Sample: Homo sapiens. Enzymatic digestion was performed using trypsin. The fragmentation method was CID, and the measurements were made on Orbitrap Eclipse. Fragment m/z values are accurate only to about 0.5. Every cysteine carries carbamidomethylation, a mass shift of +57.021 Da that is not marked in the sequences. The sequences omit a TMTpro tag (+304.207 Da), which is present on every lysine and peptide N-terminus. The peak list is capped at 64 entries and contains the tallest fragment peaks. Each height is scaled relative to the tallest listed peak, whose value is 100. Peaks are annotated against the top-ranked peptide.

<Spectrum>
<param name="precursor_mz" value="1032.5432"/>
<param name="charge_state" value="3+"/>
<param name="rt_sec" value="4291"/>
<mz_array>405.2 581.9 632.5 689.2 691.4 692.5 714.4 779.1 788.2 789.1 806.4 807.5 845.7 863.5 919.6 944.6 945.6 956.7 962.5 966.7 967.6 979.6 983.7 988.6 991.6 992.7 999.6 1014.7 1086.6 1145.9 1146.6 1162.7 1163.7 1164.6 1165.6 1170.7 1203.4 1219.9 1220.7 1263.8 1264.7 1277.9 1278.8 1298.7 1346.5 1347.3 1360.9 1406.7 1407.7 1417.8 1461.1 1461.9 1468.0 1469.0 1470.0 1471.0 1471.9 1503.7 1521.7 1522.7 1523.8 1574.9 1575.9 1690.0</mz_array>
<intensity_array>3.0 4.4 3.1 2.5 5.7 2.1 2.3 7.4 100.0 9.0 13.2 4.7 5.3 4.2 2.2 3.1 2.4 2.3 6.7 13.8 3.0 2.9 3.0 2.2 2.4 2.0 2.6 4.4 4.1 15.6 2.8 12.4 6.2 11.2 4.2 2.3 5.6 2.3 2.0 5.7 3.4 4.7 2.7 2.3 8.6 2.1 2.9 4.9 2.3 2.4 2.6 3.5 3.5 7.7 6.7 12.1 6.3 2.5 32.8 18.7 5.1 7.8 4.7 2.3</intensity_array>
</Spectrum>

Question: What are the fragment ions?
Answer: 405.2 is y_3 +TER | 1162.7 is y_7 | 581.9 is y_7++ | 1263.8 is y_8 +T | 632.5 is y_8++ | 1574.9 is y_11 +PTL | 788.2 is y_11++ | 1690.0 is y_12 +D | 845.7 is y_12++ | 966.7 is y_14++ +LE | 1145.9 is y_18++ | 1360.9 is y_22++ | 691.4 is b_4 | 806.4 is b_5 +D | 863.5 is b_6 +G | 962.5 is b_7 +V | 1164.6 is b_9 +SD | 1406.7 is b_11 +LE | 1521.7 is b_12 +D | 1346.5 is b_20++ | 944.6 is b_7-H2O | 1503.7 is b_12-H2O | 692.5 is b_4 isotope | 807.5 is b_5 isotope | 945.6 is b_7-H2O isotope | 1163.7 is y_7 isotope | 1165.6 is b_9 isotope | 1264.7 is y_8 isotope | 1407.7 is b_11 isotope | 1522.7 is b_12 isotope | 1575.9 is y_11 isotope

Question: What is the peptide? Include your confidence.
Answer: ALSDDGVSDLEDPTLTPLKDTER
Confidence: 99%
Not ruled out: none in contention

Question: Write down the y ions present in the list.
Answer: y3, y7, y8, y11, y12, y14, y18 and y22.